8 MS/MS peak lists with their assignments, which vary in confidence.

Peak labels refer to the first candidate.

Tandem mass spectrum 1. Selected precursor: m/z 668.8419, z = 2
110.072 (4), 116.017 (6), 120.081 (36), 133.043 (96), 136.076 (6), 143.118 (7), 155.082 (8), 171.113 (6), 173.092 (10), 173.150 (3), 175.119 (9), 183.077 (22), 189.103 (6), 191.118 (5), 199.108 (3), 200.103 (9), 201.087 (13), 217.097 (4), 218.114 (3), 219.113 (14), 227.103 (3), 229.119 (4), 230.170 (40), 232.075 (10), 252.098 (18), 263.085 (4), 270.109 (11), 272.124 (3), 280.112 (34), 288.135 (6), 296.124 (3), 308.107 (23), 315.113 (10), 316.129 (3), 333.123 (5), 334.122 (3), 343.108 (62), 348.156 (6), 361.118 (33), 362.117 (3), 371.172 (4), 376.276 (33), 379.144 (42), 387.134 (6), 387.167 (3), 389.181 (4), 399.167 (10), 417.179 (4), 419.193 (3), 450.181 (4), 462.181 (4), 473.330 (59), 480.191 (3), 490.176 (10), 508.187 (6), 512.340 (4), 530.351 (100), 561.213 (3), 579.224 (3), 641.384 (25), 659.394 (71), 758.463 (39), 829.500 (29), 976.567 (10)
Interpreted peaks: 376.28 -> y1+, 473.33 -> y2+, 530.35 -> y3+, 659.39 -> y4+, 758.46 -> y5+, 829.50 -> y6+, 976.57 -> y7+, 201.09 -> b2+, 361.12 -> b3+, 508.19 -> b4+, 579.22 -> b5+, 512.34 -> y3-H2O+, 641.38 -> y4-H2O+, 183.08 -> b2-H2O+, 343.11 -> b3-H2O+, 490.18 -> b4-H2O+, 561.21 -> b5-H2O+, 173.09 -> a2+, 333.12 -> a3+, 480.19 -> a4+, 143.12 -> internal AV-CO, 155.08 -> internal GP, 171.11 -> internal AV, 191.12 -> internal FA-CO, 219.11 -> internal FA, 229.12 -> internal VE, 232.08 -> internal AC(cam), 280.11 -> internal C(cam)F-CO, 308.11 -> internal C(cam)F, 379.14 -> internal AC(cam)F, 450.18 -> internal AC(cam)FA, 120.08 -> imm. F, 133.04 -> imm. C(cam), 230.17 -> cleaved tag
Suggested sequence: EAC(cam)FAVEGPK(tmt), 0.99

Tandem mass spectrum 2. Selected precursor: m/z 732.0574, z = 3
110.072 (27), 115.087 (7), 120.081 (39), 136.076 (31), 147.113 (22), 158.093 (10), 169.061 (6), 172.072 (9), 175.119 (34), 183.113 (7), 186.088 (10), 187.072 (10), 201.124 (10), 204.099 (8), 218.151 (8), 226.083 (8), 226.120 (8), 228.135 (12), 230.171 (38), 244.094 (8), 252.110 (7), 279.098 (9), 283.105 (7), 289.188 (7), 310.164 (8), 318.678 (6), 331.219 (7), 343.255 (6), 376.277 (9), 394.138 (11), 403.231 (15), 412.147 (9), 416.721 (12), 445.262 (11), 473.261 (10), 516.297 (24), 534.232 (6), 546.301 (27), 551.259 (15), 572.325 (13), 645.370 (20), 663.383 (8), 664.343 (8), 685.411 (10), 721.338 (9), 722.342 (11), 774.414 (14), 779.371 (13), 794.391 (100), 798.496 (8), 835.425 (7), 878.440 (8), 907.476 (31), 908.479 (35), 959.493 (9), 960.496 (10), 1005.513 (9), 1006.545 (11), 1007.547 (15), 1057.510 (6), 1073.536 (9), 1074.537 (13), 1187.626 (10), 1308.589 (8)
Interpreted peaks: 175.12 -> y1+, 546.30 -> y6+, 645.37 -> y7+, 774.41 -> y8+, 959.49 -> y10+, 1073.54 -> y11+, 445.26 -> b2+, 516.30 -> b3+, 794.39 -> b5+, 907.48 -> b6+, 1006.55 -> b7+, 158.09 -> y1-NH3+, 172.07 -> internal GGG, 136.08 -> imm. Y, 230.17 -> cleaved tag, 908.48 -> b6+ isotope, 960.50 -> y10+ isotope, 1007.55 -> b7+ isotope, 1074.54 -> y11+ isotope
Suggested sequence: (tmt)-SQAYDLVLNGQEVGGGSIR picked at isotope +2, 0.99

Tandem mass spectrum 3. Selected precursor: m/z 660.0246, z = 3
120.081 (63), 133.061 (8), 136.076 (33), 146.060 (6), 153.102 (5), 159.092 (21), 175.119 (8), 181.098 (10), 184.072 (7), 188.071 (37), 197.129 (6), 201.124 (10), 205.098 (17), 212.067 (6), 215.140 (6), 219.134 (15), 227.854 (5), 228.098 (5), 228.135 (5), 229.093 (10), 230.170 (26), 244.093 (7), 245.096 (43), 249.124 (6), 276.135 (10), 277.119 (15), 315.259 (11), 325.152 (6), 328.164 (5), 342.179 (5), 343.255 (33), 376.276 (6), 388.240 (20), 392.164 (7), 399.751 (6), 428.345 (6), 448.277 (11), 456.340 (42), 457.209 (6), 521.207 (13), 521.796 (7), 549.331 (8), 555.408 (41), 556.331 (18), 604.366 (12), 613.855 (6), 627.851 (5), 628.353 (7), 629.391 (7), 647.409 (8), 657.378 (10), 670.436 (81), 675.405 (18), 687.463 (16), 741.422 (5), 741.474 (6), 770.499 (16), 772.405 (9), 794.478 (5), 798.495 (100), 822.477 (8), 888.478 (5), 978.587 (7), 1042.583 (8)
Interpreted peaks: 219.13 -> y2+, 343.26 -> b1+, 456.34 -> b2+, 555.41 -> b3+, 670.44 -> b4+, 798.50 -> b5+, 1042.58 -> b7+, 201.12 -> y2-H2O+, 978.59 -> b7-CH4SO+, 315.26 -> a1+, 428.35 -> a2+, 770.50 -> a5+, 228.14 -> internal LN, 229.09 -> internal NN, 244.09 -> internal DQ, 245.10 -> internal PM(ox), 249.12 -> internal FE-CO, 277.12 -> internal FE, 328.16 -> internal NNV, 342.18 -> internal LNN, 392.16 -> internal PM(ox)F, 521.21 -> internal PM(ox)FE, 120.08 -> imm. F, 230.17 -> cleaved tag
Suggested sequence: (tmt)-LIVDQPM(ox)FELNNVLS picked at isotope +1, 0.98

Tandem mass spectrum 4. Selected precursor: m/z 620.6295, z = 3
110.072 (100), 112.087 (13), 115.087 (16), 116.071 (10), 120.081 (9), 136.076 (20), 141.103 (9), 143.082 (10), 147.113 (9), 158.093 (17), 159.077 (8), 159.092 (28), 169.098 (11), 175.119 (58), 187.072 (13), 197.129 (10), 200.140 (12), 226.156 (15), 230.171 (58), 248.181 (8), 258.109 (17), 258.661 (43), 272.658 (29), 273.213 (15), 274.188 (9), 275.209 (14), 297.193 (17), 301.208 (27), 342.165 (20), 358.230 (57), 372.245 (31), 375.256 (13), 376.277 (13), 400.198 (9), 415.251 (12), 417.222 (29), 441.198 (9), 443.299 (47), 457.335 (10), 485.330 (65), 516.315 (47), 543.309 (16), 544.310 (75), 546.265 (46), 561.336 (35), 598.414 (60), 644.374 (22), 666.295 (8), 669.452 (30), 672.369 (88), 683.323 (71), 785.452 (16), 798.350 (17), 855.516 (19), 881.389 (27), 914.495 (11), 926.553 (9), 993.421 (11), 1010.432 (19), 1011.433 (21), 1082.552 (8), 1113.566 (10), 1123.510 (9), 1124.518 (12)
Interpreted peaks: 175.12 -> y1+, 417.22 -> y3+, 546.27 -> y4+, 683.32 -> y5+, 342.17 -> y5++, 798.35 -> y6+, 301.21 -> b1+, 358.23 -> b2+, 544.31 -> b3+, 672.37 -> b4+, 785.45 -> b5+, 914.50 -> b6+, 158.09 -> y1-NH3+, 400.20 -> y3-NH3+, 666.30 -> y5-NH3+, 881.39 -> y7-CH4SO+, 1010.43 -> y8-CH4SO+, 1123.51 -> y9-CH4SO+, 273.21 -> a1+, 516.32 -> a3+, 644.37 -> a4+, 110.07 -> imm. H, 112.09 -> imm. R-NH3, 159.09 -> imm. W, 230.17 -> cleaved tag, 1011.43 -> y8-CH4SO+ isotope, 1124.52 -> y9-CH4SO+ isotope
Suggested sequence: (tmt)-AGWQLEM(ox)DHENQR picked at isotope +1, 0.99

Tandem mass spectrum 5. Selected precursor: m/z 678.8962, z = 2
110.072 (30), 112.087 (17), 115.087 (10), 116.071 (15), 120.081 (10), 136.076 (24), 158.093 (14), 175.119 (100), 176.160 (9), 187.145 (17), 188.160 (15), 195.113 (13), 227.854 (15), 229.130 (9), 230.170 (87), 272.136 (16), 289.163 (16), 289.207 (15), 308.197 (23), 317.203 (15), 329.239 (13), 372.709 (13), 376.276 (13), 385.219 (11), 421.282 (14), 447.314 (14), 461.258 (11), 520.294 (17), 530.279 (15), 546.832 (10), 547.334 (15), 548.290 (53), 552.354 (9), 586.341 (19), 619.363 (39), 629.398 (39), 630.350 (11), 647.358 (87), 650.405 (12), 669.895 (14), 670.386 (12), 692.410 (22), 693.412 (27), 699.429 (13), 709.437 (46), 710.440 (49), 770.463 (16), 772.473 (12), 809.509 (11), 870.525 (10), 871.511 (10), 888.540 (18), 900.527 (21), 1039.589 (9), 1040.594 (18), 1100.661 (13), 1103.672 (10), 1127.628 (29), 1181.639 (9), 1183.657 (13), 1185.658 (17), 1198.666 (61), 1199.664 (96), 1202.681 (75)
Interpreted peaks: 175.12 -> y1+, 289.16 -> y2+, 709.44 -> y6+, 1039.59 -> y10+, 520.29 -> y10++, 317.20 -> b1+, 461.26 -> b3+, 548.29 -> b4+, 647.36 -> b5+, 158.09 -> y1-NH3+, 272.14 -> y2-NH3+, 385.22 -> y3-NH3+, 692.41 -> y6-NH3+, 530.28 -> b4-H2O+, 289.21 -> a1+, 619.36 -> a5+, 308.20 -> internal PPI, 421.28 -> internal PPIL, 112.09 -> imm. R-NH3, 230.17 -> cleaved tag, 693.41 -> y6-NH3+ isotope, 710.44 -> y6+ isotope, 1040.59 -> y10+ isotope
Suggested sequence: (tmt)-SGSSVPPILNR picked at isotope +1, 0.99

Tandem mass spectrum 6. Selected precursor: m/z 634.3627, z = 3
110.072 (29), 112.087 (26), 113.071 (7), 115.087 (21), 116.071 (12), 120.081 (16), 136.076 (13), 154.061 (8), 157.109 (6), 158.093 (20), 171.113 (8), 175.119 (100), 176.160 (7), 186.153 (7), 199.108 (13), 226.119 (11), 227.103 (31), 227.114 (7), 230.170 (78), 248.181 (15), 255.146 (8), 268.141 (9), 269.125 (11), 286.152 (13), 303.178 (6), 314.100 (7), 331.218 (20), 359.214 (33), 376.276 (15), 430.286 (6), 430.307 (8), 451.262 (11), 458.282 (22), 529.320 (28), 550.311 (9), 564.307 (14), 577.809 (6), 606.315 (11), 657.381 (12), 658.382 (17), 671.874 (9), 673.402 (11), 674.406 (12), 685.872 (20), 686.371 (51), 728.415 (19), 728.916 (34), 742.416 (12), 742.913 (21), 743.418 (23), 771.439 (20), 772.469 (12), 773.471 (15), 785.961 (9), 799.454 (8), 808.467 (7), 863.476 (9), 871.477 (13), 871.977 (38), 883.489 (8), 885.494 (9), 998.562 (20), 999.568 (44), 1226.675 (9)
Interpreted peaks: 175.12 -> y1+, 303.18 -> y2+, 673.40 -> y6+, 772.47 -> y7+, 451.26 -> y8++, 998.56 -> y9+, 359.21 -> b1+, 458.28 -> b2+, 529.32 -> b3+, 657.38 -> b4+, 157.11 -> y1-H2O+, 158.09 -> y1-NH3+, 286.15 -> y2-NH3+, 883.49 -> b6-NH3+, 331.22 -> a1+, 430.29 -> a2+, 112.09 -> imm. R-NH3, 230.17 -> cleaved tag, 658.38 -> b4+ isotope, 674.41 -> y6+ isotope, 773.47 -> y7+ isotope, 999.57 -> y9+ isotope
Suggested sequence: (tmt)-EVAQSRPEVSGLLQR picked at isotope +3, 0.99

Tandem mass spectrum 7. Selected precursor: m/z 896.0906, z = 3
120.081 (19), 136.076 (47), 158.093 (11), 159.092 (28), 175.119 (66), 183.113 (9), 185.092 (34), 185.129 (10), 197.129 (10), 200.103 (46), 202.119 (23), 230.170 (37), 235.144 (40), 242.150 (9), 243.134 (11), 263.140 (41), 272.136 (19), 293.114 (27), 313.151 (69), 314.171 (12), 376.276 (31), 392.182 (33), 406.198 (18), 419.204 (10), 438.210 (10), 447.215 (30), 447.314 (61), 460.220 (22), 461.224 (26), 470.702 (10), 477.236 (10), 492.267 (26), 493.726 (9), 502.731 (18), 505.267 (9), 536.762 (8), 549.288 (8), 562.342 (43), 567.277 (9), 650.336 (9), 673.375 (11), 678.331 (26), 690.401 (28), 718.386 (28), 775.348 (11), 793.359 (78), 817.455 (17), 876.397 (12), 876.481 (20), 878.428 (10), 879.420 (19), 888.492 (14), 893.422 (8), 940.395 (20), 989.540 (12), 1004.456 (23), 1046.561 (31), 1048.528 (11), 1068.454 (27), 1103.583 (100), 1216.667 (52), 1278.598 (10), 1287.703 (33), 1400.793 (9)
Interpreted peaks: 376.28 -> y1+, 447.31 -> y2+, 562.34 -> y3+, 690.40 -> y4+, 876.48 -> y5+, 1048.53 -> y7+, 492.27 -> b2+, 549.29 -> b3+, 678.33 -> b4+, 793.36 -> b5+, 940.40 -> b6+, 1068.45 -> b7+, 673.38 -> y4-NH3+, 775.35 -> b5-H2O+, 876.40 -> b6-CH4SO+, 1004.46 -> b7-CH4SO+, 650.34 -> a4+, 120.08 -> imm. F, 159.09 -> imm. W, 230.17 -> cleaved tag
Suggested sequence: (tmt)-FDGEDM(ox)QIQVDNGDWQDAK(tmt) picked at isotope +1, 0.95

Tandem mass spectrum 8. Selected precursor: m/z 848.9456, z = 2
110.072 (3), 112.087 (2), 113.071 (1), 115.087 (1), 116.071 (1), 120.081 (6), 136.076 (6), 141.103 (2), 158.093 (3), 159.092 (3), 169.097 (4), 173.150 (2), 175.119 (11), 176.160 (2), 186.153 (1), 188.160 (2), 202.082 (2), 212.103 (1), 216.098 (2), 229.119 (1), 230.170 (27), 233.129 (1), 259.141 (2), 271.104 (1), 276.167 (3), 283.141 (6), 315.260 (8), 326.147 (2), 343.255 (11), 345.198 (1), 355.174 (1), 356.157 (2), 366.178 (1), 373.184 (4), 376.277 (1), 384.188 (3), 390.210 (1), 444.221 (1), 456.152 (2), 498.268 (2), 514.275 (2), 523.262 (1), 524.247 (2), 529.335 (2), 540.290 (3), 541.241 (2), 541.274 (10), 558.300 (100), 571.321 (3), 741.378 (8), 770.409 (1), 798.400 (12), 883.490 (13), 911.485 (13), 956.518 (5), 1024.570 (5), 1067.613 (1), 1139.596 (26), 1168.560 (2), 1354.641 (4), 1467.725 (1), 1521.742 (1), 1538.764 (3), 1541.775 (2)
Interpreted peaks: 175.12 -> y1+, 276.17 -> y2+, 390.21 -> y3+, 558.30 -> y5+, 956.52 -> y9+, 1168.56 -> y11+, 1354.64 -> y12+, 343.26 -> b1+, 529.34 -> b2+, 741.38 -> b4+, 798.40 -> b5+, 911.49 -> b6+, 1024.57 -> b7+, 1139.60 -> b8+, 158.09 -> y1-NH3+, 259.14 -> y2-NH3+, 373.18 -> y3-NH3+, 444.22 -> y4-NH3+, 540.29 -> y5-H2O+, 541.27 -> y5-NH3+, 315.26 -> a1+, 770.41 -> a5+, 883.49 -> a6+, 141.10 -> internal PA-CO, 169.10 -> internal PA, 216.10 -> internal NT, 229.12 -> internal ID, 283.14 -> internal PAN, 384.19 -> internal PANT, 456.15 -> internal WD(-h2o)DG, 112.09 -> imm. R-NH3, 159.09 -> imm. W, 230.17 -> cleaved tag
Suggested sequence: (tmt)-LWD(-h2o)DGIIDPANTR, 0.45; alternatively (tmt)-LWDD(-h2o)GIIDPANTR, 0.40
These differ only in where the modification sits.

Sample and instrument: Source organism: Drosophila melanogaster. enzyme=trypsin. Dissociation method: HCD.